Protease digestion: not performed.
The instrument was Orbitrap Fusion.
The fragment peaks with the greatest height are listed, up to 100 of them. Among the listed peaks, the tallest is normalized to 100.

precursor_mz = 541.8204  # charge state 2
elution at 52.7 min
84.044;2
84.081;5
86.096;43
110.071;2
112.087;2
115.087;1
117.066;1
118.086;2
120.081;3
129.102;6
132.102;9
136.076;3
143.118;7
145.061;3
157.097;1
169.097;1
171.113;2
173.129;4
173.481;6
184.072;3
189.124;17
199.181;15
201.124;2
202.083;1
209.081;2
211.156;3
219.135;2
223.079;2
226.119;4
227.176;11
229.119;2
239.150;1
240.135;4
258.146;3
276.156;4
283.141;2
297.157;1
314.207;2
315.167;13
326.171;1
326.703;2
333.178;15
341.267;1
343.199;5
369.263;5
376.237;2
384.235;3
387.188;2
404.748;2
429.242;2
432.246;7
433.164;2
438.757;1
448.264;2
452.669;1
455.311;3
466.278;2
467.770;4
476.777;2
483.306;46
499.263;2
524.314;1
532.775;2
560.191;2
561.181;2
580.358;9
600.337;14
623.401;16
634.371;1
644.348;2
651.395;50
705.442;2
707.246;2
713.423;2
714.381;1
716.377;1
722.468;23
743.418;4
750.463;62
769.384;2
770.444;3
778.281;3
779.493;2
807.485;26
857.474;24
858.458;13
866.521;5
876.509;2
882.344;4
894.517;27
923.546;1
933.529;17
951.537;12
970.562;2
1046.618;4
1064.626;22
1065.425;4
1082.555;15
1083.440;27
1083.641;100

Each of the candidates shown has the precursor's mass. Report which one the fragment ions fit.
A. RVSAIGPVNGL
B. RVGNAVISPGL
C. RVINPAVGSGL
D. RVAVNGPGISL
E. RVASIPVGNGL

Choice C, RVINPAVGSGL.

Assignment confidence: very strong, 99%
Ion assignments: 86.10: imm(L/I), 112.09: imm(R-NH3), 117.07: internal GS-CO, 129.10: internal VG-CO, 132.10: y1, 145.06: internal GS, 157.10: internal VG, 169.10: internal PA, 171.11: y2-H2O, 184.07: internal GSG-H2O, 189.12: y2, 202.08: internal GSG, 239.15: b2-NH3, 258.15: y3-H2O, 276.16: y3, 283.14: internal NPA, 315.17: y4-H2O, 333.18: y4, 341.27: a3, 369.26: b3, 432.25: y5, 438.76: b9-H2O²⁺, 455.31: a4, 466.28: b4-NH3, 483.31: b4, 580.36: b5, 600.34: y7, 623.40: a6, 634.37: b6-NH3, 651.40: b6, 714.38: y8, 722.47: a7, 750.46: b7, 779.49: a8, 807.49: b8, 866.52: a9, 876.51: b9-H2O, 894.52: b9, 923.55: a10, 933.53: b10-H2O, 951.54: b10